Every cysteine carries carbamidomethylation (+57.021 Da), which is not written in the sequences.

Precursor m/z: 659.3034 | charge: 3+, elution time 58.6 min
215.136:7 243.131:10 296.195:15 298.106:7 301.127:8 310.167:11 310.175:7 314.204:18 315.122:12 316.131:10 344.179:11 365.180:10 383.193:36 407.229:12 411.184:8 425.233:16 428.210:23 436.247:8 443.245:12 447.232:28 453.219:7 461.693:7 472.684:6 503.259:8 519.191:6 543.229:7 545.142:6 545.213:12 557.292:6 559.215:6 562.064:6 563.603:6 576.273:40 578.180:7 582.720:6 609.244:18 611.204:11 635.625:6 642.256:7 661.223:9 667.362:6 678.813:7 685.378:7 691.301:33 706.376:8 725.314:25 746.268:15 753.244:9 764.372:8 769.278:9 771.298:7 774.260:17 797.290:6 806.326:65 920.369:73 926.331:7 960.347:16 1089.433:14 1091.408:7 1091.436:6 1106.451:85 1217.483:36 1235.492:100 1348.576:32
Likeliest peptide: ANELVTIEWNDDEHYK (99%)
Mods: none; Elemental formula: C87H126N22O31; Monoisotopic mass: 1974.8959 Da; Share of listed intensity explained: 66%; Cleavages seen: 12 of 15; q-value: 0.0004; Protein match: chitinase (LOC116043514, A0A8D0AGS5); Protein positions: 63-78; Order not fixed by the main ion series: N2-L4, Y15-K16
Fragment ions: y2 +YK (310.175), y3 +H (447.232), y4 +E (576.273), y5 +D (691.301), y6 +D (806.326), y7 +N (920.369), y8 +W (1106.451), y9 +E (1235.492), y10 +I (1348.576), y11++ +T (725.314), y15+++ (635.625), b4 (428.210), y8-NH3 (1089.433), y8-NH3++ (545.213), y9-H2O (1217.483), y9-H2O++ (609.244), b3-NH3 (298.106), b4-NH3 (411.184), internal TI (215.136), internal EL (243.131), internal LVT-H2O (296.195), internal WN (301.127), internal LVT (314.204), internal TIE (344.179), internal ELVT (443.245)

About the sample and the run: Peptides were produced with trypsin as the protease. Mass spectrometer: timsTOF Pro.